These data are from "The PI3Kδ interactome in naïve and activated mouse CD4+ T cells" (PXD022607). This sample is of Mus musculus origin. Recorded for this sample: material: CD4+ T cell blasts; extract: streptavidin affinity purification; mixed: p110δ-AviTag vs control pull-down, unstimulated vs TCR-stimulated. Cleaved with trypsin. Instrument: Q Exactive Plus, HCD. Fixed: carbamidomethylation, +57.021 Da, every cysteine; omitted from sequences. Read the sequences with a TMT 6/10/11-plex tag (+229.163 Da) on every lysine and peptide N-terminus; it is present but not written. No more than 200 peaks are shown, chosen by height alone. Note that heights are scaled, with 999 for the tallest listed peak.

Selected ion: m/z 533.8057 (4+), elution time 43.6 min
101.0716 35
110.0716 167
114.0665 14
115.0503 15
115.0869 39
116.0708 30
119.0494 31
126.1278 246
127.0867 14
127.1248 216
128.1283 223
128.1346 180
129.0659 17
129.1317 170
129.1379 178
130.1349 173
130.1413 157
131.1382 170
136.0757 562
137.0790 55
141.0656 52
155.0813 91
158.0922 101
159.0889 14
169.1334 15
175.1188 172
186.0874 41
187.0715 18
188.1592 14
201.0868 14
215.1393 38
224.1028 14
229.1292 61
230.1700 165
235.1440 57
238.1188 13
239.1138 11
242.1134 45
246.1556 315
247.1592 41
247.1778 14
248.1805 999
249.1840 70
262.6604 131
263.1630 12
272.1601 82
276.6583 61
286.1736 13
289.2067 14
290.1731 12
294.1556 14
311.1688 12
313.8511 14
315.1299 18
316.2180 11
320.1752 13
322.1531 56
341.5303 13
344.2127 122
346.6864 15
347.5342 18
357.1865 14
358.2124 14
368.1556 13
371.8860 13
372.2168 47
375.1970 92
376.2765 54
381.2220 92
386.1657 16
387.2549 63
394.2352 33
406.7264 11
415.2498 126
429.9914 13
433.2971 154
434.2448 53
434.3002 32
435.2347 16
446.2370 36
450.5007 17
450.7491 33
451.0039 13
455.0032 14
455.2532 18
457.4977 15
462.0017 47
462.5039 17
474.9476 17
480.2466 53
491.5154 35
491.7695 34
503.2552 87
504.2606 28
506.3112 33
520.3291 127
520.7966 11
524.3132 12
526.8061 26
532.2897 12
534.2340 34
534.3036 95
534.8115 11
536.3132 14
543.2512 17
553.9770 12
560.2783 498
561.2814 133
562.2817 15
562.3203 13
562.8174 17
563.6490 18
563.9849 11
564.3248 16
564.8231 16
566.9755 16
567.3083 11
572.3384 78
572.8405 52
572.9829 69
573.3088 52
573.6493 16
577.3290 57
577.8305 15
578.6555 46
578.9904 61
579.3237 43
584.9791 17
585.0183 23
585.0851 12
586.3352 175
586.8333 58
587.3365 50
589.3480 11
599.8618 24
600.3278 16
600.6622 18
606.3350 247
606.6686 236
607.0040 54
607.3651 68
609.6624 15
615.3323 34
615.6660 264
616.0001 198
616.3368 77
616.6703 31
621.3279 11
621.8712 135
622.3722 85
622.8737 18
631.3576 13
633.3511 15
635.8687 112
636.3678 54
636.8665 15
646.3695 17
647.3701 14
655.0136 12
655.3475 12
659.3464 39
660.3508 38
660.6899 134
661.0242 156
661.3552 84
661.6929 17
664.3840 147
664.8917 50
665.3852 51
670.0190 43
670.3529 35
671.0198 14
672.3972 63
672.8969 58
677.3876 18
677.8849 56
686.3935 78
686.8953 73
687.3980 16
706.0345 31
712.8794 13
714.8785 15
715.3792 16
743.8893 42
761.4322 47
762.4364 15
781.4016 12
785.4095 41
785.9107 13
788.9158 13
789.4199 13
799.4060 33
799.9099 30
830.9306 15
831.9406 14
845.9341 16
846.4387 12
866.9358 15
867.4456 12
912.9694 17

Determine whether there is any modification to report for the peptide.
No modifications to list.

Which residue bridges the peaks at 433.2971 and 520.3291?
It works out to 87.0320, which fits serine (S) (residue mass 87.0320).

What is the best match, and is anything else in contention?
SSQVRPVSTVTPGSSGK, 0.99

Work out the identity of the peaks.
[(376.2765, "y1 +K"), (433.2971, "y2 +G"), (520.3291, "y3 +S"), (607.3651, "y4 +S"), (664.3840, "y5 +G"), (761.4322, "y6 +P"), (381.2220, "y6++"), (631.3576, "b4"), (394.2352, "b5++ +R"), (586.3352, "b9++"), (635.8687, "b10++ +V"), (686.3935, "b11++ +T"), (589.3480, "y4-H2O"), (646.3695, "y5-H2O"), (372.2168, "y6-H2O++"), (434.2448, "b6-NH3++"), (526.8061, "b8-H2O++"), (577.3290, "b9-H2O++"), (677.3876, "b11-H2O++"), (677.8849, "b11-NH3++"), (289.2067, "a1"), (101.0716, "immonium Q"), (230.1700, "intact tag"), (126.1278, "tag reporter"), (127.1248, "tag reporter"), (128.1283, "tag reporter"), (128.1346, "tag reporter"), (129.1317, "tag reporter"), (129.1379, "tag reporter"), (130.1349, "tag reporter"), (130.1413, "tag reporter"), (131.1382, "tag reporter"), (434.3002, "y2 13C"), (577.8305, "b9-H2O++ 13C"), (586.8333, "b9++ 13C"), (587.3365, "b9++ 13C2"), (636.3678, "b10++ 13C"), (636.8665, "b10++ 13C2"), (647.3701, "y5-H2O 13C"), (665.3852, "y5 13C"), (686.8953, "b11++ 13C"), (687.3980, "b11++ 13C2"), (762.4364, "y6 13C")]

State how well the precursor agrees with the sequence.
The computed m/z is 533.8073; the error is therefore -3.1 ppm.

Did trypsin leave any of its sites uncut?
None.